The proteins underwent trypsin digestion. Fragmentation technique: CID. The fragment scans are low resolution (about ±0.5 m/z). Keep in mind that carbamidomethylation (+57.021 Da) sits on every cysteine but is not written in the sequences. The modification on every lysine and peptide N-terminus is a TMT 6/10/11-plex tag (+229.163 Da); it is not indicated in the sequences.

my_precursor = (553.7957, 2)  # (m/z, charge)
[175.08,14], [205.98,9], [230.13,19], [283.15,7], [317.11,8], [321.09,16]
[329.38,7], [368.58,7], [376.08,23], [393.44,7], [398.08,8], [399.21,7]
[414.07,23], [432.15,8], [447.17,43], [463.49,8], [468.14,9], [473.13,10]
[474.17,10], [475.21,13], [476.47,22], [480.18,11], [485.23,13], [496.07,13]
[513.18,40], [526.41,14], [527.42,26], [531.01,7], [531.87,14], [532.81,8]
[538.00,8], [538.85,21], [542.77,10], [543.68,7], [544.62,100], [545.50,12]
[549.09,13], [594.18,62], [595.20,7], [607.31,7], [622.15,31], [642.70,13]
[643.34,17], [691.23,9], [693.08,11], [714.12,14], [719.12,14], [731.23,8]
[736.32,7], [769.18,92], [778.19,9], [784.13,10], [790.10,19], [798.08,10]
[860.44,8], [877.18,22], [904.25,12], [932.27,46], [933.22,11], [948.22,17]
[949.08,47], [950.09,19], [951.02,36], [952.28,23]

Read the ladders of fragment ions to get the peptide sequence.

Converting the precursor at m/z 553.7957 (2+) to neutral mass gives 1105.577 Da.

In the y series, reading runs from the C-terminus and begins at water plus a proton (19.018):
y1 175.08: +156.06 = R
y ion 719.12: +544.04 = an unresolved gap
y ion 790.10: +70.98 = A
Between the last y ion and the whole peptide (MH+): 316.48 = S with the terminal +229.16

b fragments, read from the N-terminus, starting with one proton (1.007):
b1 317.11: +316.10 = S with the terminal +229.16
b3 475.21: +158.10 = perhaps A + S, or G + T (order unknown)
b4 622.15: +146.94 = F
b5 769.18: +147.03 = F
b6 932.27: +163.09 = Y
MH+ minus water minus the last b ion: 156.30 = R

Given the precursor mass, the b ion at 475.21 and the y ion at 719.12 break bonds that are 86.74 apart: S

SASFFYR is the matched peptide, and its calculated mass is 1105.576 Da.

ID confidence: strong
Fragment annotation: 544.62: parent-H2O++ | 769.18: b5 | 932.27: b6 | 447.17: a3 | 622.15: b4 | 790.10: y6 | 175.08: y1 | 719.12: y5 | 475.21: b3 | 904.25: a6 | 933.22: b6 isotope | 317.11: b1